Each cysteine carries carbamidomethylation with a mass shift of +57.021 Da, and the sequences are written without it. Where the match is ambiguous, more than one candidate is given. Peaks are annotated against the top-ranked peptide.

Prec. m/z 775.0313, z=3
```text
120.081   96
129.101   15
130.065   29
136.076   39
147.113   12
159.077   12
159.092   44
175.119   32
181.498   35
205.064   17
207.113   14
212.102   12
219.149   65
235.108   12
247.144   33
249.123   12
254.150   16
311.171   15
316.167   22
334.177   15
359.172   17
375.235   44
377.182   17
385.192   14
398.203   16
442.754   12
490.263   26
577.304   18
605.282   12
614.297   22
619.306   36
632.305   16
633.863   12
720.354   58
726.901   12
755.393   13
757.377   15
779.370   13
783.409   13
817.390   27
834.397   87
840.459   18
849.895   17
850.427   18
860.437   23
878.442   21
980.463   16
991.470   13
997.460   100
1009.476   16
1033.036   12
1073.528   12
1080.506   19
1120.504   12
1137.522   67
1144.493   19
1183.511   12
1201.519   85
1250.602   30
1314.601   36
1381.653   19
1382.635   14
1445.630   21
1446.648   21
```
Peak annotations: 120.081 imm. F, 136.076 imm. Y, 175.119 y1, 205.064 int GM[Oxidation], 207.113 int FS-CO, 212.102 int GPG, 219.149 a2, 235.108 int FS, 247.144 b2, 254.150 int PGV, 311.171 int GPGV, 316.167 b3-H2O, 334.177 b3, 375.235 y3, 385.192 int PGVM, 490.263 y4, 619.306 y5, 720.354 y6, 779.370 b8, 834.397 y7, 849.895 y15++, 860.437 b9-H2O, 878.442 b9, 991.470 b10-H2O, 997.460 y8, 1009.476 b10, 1137.522 y10-CH4SO, 1144.493 y9, 1183.511 y10-H2O, 1201.519 y10, 1250.602 y11-CH4SO, 1314.601 y11, 1445.630 y12
Best hit: VFSFSGPGVMLGM[Oxidation]YNTEDSIR
Match confidence: secure
Modified residues: oxidation on M13; Formula: C102H155N25O33S2; Theoretical neutral mass: 2322.0661 Da; Error: +2.6 ppm; Protein match: isocitrate dehydrogenase (NADP(+)) (TGME49_313140, S8EUA8); Precursor neutral mass: 2322.072 Da; Residues whose order the peaks leave open: V1-F2, F4-G6, P7-G8, S19-I20

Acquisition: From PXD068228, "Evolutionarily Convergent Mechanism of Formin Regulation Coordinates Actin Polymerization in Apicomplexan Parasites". Sample organism: Toxoplasma gondii ME49. Conditions of this sample: strain: ME49; extract: in-gel tryptic digest. Peptides were generated by digestion with trypsin. Source instrument: Orbitrap Eclipse.